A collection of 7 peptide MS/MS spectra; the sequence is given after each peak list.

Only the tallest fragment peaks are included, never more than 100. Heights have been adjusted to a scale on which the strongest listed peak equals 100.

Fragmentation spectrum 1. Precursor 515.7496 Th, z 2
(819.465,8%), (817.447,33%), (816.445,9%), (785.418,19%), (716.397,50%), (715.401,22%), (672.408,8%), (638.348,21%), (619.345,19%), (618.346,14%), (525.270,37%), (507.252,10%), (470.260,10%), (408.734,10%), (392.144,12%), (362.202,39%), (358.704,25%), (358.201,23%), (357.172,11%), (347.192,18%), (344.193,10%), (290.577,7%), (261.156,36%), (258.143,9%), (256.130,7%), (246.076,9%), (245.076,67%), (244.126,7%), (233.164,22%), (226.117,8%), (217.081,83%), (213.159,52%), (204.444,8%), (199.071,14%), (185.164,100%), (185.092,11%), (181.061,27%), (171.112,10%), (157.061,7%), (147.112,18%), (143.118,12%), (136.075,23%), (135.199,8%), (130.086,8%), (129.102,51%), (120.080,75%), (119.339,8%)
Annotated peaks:
147.11,y1 +K
261.16,y2 +N
362.20,y3 +T
525.27,y4 +Y
638.35,y5 +L
785.42,y6 +F
245.08,b2 +DE
392.14,b3 +F
129.10,y1-H2O
130.09,y1-NH3
244.13,y2-NH3
344.19,y3-H2O
507.25,y4-H2O
217.08,a2
120.08,imm. F
136.08,imm. Y
Hits: {"DEFLYTNK selected as M+1": "confident, 99%"}
Molecular formula: C47H68N10O16

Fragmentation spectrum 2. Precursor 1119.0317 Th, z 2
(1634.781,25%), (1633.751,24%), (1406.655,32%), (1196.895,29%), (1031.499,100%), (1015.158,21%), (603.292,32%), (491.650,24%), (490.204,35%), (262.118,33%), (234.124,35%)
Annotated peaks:
1031.50,y9
1406.66,y12 +NNF
1633.75,y14 +NI
262.12,b2 +NF
490.20,b4 +NN
603.29,b5 +L
234.12,a2
Hits: {"NFNNLNINNFPSNNMNNIK selected as M+1": "fairly confident, 90%"}
Molecular formula: C95H146N30O31S

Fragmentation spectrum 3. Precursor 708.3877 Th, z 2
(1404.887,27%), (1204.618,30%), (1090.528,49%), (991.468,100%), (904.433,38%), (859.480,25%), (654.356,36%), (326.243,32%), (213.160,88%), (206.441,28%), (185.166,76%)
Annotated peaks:
904.43,y8
991.47,y9 +S
1090.53,y10 +V
213.16,b2 +LV
326.24,b3 +I
185.17,a2
Hits: {"LVIVSSNCPSIQR": "fairly confident, 90%"}
Molecular formula: C60H106N18O19S

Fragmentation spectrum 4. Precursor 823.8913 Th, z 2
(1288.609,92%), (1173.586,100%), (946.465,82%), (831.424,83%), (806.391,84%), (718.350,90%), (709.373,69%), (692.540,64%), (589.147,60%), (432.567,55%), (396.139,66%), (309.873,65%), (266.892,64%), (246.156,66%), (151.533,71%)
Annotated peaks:
718.35,y6
831.42,y7 +I
946.47,y8 +D
1173.59,y10 +LN
1288.61,y11 +D
Hits: {"DNKDLNDINDSNIR selected as M+1": "fairly confident, 90%"}
Molecular formula: C65H108N22O28

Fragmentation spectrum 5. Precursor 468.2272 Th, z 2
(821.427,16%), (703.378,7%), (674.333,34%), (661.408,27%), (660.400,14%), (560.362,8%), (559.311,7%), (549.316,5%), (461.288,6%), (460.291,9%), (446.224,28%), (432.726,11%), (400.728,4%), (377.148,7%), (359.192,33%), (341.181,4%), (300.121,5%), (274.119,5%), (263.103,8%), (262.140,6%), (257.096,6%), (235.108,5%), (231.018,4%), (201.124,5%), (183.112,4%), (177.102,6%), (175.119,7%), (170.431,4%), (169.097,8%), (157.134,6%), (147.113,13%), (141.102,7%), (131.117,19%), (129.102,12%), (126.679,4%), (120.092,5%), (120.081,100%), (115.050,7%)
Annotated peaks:
147.11,y1 +K
262.14,y2 +D
359.19,y3 +P
446.22,y4 +S
559.31,y5 +I
674.33,y6 +D
115.05,b2 +GG
377.15,b4 +FD
129.10,y1-H2O
341.18,y3-H2O
183.11,int(IS-H2O)
201.12,int(IS)
235.11,int(FD-CO)
263.10,int(FD)
300.12,int(SPD)
120.08,imm. F
Hits: {"GGFDISPDK": "confident, 99%"}
Molecular formula: C41H62N10O15
Specificity: one end was not made by the enzyme

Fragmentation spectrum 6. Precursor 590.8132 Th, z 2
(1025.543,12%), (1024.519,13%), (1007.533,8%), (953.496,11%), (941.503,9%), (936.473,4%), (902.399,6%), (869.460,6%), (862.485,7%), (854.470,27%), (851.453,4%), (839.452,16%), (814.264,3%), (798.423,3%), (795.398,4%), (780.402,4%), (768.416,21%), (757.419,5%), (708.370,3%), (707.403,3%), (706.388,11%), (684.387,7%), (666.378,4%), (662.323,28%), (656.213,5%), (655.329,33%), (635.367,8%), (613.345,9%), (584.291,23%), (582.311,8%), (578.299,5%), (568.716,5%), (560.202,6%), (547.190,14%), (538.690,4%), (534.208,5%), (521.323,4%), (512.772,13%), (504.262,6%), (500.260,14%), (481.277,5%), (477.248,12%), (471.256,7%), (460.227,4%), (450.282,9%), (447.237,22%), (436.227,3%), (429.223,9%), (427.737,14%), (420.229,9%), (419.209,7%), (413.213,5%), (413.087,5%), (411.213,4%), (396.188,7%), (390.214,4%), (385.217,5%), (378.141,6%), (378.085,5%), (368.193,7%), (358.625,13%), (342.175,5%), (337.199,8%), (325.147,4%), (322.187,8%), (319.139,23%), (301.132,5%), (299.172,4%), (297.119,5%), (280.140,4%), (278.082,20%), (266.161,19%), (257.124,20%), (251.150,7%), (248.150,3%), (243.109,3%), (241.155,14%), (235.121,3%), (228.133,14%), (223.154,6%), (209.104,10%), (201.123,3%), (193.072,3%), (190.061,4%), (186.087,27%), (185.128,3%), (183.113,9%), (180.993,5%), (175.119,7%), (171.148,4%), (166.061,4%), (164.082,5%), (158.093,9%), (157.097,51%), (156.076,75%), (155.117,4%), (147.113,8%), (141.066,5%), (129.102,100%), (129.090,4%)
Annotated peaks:
156.08,y1 +H
319.14,y2 +Y
447.24,y3 +K
584.29,y4 +H
655.33,y5 +A
768.42,y6 +L
839.45,y7 +A
420.23,y7(2+)
953.50,y8 +N
477.25,y8(2+)
1024.52,y9 +A
512.77,y9(2+)
157.10,b2 +GV
228.13,b3 +A
342.18,b4 +N
413.21,b5 +A
862.49,b9
1025.54,b10 +Y
429.22,y3-H2O
936.47,y8-NH3
504.26,y9-NH3(2+)
325.15,b4-NH3
396.19,b5-NH3
1007.53,b10-H2O
129.10,a2
385.22,a5
158.09,int(AN-CO)
185.13,int(AL)
186.09,int(AN)
209.10,int(AH)
257.12,int(ANA)
266.16,int(HK)
299.17,int(NAL)
322.19,int(LAH)
337.20,int(AHK)
450.28,int(LAHK)
500.26,int(AHKY)
Hits: {"GVANALAHKYH": "confident, 99%"}
Molecular formula: C53H81N17O14
Specificity: one end was not made by the enzyme

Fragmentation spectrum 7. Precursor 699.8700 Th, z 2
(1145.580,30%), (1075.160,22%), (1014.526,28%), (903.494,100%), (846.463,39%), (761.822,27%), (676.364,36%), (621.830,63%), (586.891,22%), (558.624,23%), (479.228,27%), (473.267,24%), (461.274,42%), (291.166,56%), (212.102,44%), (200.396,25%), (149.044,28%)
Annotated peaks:
291.17,y3 +SGK
461.27,y5 +GL
676.36,y7 +SQ
846.46,y9 +GL
903.49,y10 +G
1145.58,y12 +NQ
621.83,y13(2+) +P
1014.53,y11-NH3
479.23,b5-NH3
212.10,int(PN)
Hits: {"VGPNQGGLSQGLSGK": "confident, 99%"}
Molecular formula: C58H99N19O21
Specificity: one end was not made by the enzyme

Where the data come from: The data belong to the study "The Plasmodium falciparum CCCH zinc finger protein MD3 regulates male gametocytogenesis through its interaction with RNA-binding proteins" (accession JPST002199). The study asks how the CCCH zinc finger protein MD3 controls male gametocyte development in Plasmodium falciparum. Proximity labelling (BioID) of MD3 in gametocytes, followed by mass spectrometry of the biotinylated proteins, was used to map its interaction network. Proteins were proteolysed with trypsin. Fragmentation type: HCD.